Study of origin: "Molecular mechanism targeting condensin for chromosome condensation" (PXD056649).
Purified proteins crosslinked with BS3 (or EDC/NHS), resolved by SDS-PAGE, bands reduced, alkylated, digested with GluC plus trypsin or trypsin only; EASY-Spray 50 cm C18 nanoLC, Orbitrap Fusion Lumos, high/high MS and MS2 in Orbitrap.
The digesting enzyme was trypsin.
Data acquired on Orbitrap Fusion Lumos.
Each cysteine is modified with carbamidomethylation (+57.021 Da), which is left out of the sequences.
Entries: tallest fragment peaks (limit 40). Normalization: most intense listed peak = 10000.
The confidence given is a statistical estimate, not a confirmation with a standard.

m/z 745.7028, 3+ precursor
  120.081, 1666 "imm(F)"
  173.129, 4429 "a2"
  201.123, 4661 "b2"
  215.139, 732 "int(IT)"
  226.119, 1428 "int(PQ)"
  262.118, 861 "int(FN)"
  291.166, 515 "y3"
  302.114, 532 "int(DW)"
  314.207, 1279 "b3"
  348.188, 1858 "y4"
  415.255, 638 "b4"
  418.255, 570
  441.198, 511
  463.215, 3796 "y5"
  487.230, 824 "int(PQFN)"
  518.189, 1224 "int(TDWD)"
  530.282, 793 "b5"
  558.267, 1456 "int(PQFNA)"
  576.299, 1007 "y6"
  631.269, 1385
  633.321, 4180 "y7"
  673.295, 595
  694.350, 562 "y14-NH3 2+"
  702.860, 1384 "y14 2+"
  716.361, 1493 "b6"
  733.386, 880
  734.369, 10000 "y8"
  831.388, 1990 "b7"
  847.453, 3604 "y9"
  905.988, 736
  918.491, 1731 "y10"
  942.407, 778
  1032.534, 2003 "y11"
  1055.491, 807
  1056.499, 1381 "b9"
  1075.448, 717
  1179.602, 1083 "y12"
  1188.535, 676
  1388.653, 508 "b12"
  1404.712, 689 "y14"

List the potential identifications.
TVITDWDPQFNAITGLN[Deamidated]GSGK (0.99)